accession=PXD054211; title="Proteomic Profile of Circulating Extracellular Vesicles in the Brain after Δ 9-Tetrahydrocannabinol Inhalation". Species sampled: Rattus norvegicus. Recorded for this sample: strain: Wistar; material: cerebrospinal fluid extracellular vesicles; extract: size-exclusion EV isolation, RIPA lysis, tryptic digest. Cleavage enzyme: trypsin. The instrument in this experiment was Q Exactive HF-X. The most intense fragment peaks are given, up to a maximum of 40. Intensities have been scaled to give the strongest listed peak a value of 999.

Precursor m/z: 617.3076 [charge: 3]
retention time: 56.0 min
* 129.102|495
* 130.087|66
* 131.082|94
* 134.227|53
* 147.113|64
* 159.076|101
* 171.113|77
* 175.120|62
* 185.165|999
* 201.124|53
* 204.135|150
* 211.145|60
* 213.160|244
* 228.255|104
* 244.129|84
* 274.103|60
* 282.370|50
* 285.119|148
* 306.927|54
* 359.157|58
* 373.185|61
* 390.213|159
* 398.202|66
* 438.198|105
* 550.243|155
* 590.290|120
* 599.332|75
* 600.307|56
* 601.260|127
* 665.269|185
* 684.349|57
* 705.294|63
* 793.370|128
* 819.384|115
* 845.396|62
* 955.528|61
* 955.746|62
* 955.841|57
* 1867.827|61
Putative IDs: {"VLSADDKTNIKN[+0.9840]C[+57.0215]WGK": "very likely"}
Theoretical neutral mass: 1848.9040 Da; Matched intensity: 67%; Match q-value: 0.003; Measured neutral mass: 1848.901 Da
Matched peaks: 185.17 (a2+), 129.10 (y1-H2O+), 213.16 (b2+), 665.27 (y5+), 390.21 (y3+), 550.24 (y4+), 204.14 (y2+), 793.37 (y6+), 819.38 (y14++), 159.08 (int SA), 131.08 (int SA-CO), 244.13 (int DK), 130.09 (y1-NH3+), 147.11 (y1+), 373.19 (y3-NH3+), 274.10 (int SAD), 359.16 (int DDK), 201.12 (int LS)